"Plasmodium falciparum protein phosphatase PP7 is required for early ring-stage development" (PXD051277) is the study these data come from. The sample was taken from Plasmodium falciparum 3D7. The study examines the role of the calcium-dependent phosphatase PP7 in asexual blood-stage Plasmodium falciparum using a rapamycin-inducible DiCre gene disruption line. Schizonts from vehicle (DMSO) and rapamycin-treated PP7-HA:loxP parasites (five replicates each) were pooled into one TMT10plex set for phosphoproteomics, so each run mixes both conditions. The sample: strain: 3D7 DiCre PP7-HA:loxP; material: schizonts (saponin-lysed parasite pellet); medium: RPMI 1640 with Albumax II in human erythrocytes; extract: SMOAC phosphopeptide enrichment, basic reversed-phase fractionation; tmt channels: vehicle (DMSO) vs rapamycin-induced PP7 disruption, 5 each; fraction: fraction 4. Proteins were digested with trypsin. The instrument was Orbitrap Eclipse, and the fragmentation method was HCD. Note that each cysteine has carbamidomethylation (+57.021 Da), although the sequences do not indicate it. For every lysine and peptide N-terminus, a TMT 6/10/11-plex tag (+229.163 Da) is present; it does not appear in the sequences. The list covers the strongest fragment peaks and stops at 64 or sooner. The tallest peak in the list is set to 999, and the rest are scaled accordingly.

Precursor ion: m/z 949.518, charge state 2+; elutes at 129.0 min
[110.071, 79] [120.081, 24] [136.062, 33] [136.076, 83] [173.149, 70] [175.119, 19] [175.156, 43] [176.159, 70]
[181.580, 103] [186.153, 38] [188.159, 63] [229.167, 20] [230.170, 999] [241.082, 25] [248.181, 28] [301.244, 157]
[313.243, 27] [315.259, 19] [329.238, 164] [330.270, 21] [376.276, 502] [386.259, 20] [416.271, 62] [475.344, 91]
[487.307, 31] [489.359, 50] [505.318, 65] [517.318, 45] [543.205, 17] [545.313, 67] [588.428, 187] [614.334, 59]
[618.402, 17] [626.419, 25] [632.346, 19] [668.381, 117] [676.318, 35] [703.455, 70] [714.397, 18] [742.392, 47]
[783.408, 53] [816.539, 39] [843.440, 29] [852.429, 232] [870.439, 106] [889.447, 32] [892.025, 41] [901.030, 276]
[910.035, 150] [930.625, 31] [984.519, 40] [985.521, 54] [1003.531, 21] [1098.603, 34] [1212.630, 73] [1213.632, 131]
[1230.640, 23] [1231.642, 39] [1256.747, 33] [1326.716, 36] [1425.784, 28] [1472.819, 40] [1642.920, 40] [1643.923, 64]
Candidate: VSES[+79.9663]QELIDLVK
Match confidence: 99%
Modifications: phosphorylation on S4
Molecular formula: C75[13C]8H143N16[15N]2O29P
Bonds covered: 8 of 11
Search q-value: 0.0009
Residues whose order the peaks leave open: S4-L7
Fragment assignments: cleaved tag at 230.170; a1 at 301.244; b1 at 329.238; y1 at 376.276; b2 at 416.271; y2 at 475.344; a3 at 517.318; b3 at 545.313; y3 at 588.428; b4-H3PO4 at 614.334; y4 at 703.455; b5-H3PO4 at 742.392; y5 at 816.539; b7-H3PO4 at 984.519; b9-H3PO4 at 1212.630